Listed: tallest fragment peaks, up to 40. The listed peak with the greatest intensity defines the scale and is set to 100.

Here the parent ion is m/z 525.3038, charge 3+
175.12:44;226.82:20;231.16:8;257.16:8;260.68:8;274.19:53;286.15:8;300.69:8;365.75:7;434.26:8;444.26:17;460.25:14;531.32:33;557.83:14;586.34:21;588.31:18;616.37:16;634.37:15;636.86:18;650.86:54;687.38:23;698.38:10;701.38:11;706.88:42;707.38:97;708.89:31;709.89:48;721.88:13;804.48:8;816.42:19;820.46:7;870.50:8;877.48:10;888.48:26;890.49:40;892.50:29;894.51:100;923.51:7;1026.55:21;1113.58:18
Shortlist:
- (tmtpro)-RSPIEVQGEVR (confidence 0.99)
Monoisotopic mass: 1572.8908 Da
Matched intensity: 39%
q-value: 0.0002
Organism: Bdellovibrio bacteriovorus
Explained peaks:
175.12:44 (y1+);226.82:20 (?);231.16:8 (b1++);257.16:8 (y2-NH3+);260.68:8 (?);274.19:53 (y2+);286.15:8 (?);300.69:8 (?);365.75:7 (?);434.26:8 (?);444.26:17 (b5++);460.25:14 (y4+);531.32:33 (b2-NH3+);557.83:14 (b7++);586.34:21 (b8++);588.31:18 (y5+);616.37:16 (?);634.37:15 (?);636.86:18 (?);650.86:54 (b9++);687.38:23 (y6+);698.38:10 (?);701.38:11 (?);706.88:42 (?);707.38:97 (?);708.89:31 (?);709.89:48 (?);721.88:13 (?);804.48:8 (?);816.42:19 (y7+);820.46:7 (?);870.50:8 (b5-NH3+);877.48:10 (?);888.48:26 (?);890.49:40 (?);892.50:29 (?);894.51:100 (?);923.51:7 (?);1026.55:21 (y9+);1113.58:18 (y10+)

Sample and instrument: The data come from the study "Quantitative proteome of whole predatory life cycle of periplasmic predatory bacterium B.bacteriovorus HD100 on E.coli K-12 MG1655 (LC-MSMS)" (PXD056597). Sample organism: Bdellovibrio bacteriovorus HD100. Recorded for this sample: strain: HD100 and K-12 MG1655; material: cell pellet; genotype: wild type; medium: Ca/HEPES buffer. enzyme=trypsin. Measured on Orbitrap Fusion Lumos.